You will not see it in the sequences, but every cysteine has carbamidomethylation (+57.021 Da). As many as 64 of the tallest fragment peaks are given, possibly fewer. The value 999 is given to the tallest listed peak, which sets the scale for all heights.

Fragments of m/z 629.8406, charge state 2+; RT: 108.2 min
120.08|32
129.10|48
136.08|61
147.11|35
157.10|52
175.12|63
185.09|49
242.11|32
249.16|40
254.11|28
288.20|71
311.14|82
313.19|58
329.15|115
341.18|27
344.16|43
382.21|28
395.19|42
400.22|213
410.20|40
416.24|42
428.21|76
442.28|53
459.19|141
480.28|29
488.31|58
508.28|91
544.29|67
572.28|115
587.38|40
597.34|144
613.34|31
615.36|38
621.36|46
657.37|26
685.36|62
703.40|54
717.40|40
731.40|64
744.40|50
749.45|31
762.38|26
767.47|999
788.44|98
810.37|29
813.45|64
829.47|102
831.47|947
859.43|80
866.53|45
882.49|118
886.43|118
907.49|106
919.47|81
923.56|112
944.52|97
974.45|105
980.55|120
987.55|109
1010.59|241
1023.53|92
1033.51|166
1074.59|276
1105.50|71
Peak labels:
147.11 → y(1)+
488.31 → y(4)+
587.38 → y(5)+
831.47 → y(7)+
416.24 → y(7)++
987.55 → y(9)+
1074.59 → y(10)+
185.09 → b(2)+
329.15 → b(4)+
428.21 → b(5)+
129.10 → y(1)-H2O+
767.47 → y(7)-CH4SO+
923.56 → y(9)-CH4SO+
1010.59 → y(10)-CH4SO+
254.11 → b(3)-H2O+
311.14 → b(4)-H2O+
410.20 → b(5)-H2O+
157.10 → a(2)+
400.22 → a(5)+
242.11 → int(PSG)
341.18 → int(PSGV)
344.16 → int(VPM(ox))
459.19 → int(PM(ox)VD)
572.28 → int(PM(ox)VDL)
685.36 → int(PM(ox)VDLL)
Leading candidate: SPSGVPM(ox)VDLLK (0.99)
Chemical formula: C55H95N13O18S; Theoretical neutral mass: 1257.6639 Da; Precursor error: +2.2 ppm; Cleavages seen: 7 of 11; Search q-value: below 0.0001; Order not fixed by the main ion series: S1-P2, P6-M7, D9-L11

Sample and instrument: The study covers Homo sapiens and Toxoplasma gondii RH. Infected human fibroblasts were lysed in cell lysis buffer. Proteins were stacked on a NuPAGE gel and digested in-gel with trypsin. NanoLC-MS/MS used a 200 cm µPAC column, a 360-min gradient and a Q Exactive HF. Protein cleavage by trypsin. Spectra were acquired on Q Exactive HF.